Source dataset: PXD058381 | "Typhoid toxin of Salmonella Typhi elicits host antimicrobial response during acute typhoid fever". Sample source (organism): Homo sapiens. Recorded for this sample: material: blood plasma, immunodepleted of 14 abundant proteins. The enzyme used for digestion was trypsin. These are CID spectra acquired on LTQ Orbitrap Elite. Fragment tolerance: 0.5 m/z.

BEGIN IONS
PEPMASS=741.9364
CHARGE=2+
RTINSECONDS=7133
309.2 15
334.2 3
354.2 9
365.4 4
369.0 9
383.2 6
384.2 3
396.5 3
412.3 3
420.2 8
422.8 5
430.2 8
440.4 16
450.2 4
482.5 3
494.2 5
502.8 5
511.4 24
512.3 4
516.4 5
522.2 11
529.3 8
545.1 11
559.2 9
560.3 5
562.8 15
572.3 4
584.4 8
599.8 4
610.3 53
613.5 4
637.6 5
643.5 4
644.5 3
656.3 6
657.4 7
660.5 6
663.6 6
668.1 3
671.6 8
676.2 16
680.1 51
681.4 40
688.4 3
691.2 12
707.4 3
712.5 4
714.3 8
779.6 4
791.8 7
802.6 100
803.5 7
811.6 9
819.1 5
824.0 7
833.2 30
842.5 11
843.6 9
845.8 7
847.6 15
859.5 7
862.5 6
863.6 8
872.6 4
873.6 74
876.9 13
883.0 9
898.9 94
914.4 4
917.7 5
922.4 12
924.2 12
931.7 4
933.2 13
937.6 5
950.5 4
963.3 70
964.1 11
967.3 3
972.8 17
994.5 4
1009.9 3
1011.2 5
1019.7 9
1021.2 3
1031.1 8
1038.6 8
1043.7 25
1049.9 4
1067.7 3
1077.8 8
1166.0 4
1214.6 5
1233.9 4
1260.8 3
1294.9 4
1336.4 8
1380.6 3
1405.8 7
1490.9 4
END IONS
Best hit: (+27.99)-NLIAAVAPGAFLGLK [90%]
PTMs: formylation on the N-terminus
Chemical formula: C70H115N17O18
Calculated mass: 1481.8606 Da
Bond coverage: 5 of 14
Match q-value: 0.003
Stretches of unproven order: N1-A4, P8-F11, L12-K15
Peak identities:
y8	802.6
y9	873.6
b6	610.3
b7	681.4
y11	1043.7
b5	511.4
y10	972.8
b4	440.4
y4	430.2
y8+i	803.5
b5-NH3	494.2
b5+i	512.3
y7-NH3	688.4